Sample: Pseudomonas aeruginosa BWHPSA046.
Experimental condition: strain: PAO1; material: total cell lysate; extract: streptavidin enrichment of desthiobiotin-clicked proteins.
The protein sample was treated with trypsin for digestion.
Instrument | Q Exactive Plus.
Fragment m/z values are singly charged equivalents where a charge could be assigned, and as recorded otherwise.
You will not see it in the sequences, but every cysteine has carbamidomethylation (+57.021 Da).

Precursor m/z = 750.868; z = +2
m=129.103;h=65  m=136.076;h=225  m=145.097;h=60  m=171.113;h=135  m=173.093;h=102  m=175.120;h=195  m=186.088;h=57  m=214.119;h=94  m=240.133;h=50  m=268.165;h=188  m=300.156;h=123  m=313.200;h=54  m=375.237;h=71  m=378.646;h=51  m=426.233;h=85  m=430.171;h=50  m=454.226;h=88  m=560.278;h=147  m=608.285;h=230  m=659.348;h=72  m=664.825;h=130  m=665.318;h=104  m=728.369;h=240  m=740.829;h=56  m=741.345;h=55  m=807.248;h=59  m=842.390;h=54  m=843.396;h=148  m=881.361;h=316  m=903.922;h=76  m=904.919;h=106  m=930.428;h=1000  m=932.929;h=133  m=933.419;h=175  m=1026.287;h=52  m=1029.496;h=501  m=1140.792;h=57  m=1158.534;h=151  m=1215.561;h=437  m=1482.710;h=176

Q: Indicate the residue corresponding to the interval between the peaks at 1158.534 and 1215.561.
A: Gap: 57.027 | Match: glycine (G) | Residue mass: 57.021

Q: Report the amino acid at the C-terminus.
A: Arginine (R).

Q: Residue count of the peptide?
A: It contains 14 residues.

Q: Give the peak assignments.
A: 175.120 (y1), 375.237 (y3), 728.369 (y6), 843.396 (y7), 930.428 (y8), 1029.496 (y9), 1158.534 (y10), 1215.561 (y11), 608.285 (y11^2+), 664.825 (y12^2+), 173.093 (b2), 268.165 (b3-H2O), 454.226 (b5-H2O), 842.390 (b9-H2O), 145.097 (a2), 171.113 (internal LG), 300.156 (internal LGE)

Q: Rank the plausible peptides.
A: ATLGEVSN[Deamidated]SEHSLR (prob. 0.99)

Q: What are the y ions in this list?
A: y1, y3, y6, y7, y8, y9, y10, y11 and y12.